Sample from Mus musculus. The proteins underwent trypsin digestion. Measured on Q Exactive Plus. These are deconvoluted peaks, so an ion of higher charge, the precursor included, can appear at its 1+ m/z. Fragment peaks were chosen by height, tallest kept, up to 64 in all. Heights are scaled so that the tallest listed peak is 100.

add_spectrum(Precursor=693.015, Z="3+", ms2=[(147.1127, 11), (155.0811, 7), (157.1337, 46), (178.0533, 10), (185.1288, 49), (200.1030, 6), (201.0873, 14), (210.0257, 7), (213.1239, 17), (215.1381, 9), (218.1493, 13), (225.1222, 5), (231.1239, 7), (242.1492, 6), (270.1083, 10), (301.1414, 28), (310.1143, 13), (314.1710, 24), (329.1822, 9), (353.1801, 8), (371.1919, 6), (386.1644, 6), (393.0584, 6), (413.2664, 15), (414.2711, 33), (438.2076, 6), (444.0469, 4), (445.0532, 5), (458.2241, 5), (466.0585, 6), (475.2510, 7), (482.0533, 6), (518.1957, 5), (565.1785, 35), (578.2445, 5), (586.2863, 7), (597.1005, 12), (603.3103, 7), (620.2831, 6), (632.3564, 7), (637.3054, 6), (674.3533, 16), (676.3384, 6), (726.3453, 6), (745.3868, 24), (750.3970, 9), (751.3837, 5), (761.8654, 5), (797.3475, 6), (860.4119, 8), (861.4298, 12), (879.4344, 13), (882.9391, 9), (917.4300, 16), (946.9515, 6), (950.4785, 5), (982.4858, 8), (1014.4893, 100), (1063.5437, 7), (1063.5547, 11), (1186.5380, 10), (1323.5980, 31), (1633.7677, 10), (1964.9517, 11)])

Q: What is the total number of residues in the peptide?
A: 20 residues.

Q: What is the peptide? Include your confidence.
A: LAELQAKHGDPGDAAQQEAK, confident

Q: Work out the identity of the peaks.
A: y1 (147.1127), internal PG (155.0811), a2 (157.1337), b2 (185.1288), internal QA (200.1030), internal AE (201.0873), y2 (218.1493), internal LQ (242.1492), internal GDP (270.1083), internal HGD (310.1143), b3 (314.1710), y3-H2O (329.1822), internal ELQ-H2O (353.1801), internal ELQ (371.1919), internal QQE (386.1644), internal KHGD (438.2076), y4-NH3 (458.2241), y4 (475.2510), y5-NH3 (586.2863), y5 (603.3103), y6 (674.3533), y14²⁺ (726.3453), y7 (745.3868), y15²⁺ (761.8654), y8 (860.4119), y9 (917.4300), y18²⁺ (946.9515), y19²⁺ (982.4858), y10 (1014.4893), b10 (1063.5547), y12 (1186.5380), y13 (1323.5980), y16-NH3 (1633.7677)